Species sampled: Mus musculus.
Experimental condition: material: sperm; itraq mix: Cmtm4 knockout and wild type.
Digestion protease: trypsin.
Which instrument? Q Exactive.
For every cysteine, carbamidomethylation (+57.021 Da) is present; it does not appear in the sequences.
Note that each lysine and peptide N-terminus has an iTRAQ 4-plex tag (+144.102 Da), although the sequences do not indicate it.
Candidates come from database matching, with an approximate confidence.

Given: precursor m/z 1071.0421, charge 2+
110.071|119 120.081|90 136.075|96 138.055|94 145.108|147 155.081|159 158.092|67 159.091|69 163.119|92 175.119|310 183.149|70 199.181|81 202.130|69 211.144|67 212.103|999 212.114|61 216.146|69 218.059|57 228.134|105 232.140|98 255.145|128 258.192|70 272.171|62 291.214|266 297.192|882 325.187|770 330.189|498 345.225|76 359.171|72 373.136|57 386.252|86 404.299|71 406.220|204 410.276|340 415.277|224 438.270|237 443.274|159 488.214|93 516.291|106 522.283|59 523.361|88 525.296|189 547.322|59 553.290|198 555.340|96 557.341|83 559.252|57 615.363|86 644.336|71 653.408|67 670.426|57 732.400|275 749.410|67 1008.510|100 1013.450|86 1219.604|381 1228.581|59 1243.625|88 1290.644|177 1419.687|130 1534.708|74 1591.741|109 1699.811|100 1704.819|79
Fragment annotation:
120.081 F immonium
145.108 intact tag
158.092 y1-NH3
175.119 y1
216.146 b1
255.145 y2-NH3
272.171 y2
330.189 b2
415.277 a3
443.274 b3
516.291 y4
615.363 y5
653.408 b5
1704.819 b15-H2O
Putative peptide: ANIPIMDTGENPEVPFPR
Reliability: good
PTMs: only the fixed ones
Intensity explained: 21%
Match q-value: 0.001
Taxon: Mus musculus
Order taken from the database: P4-I5, M6-E13, P15-F16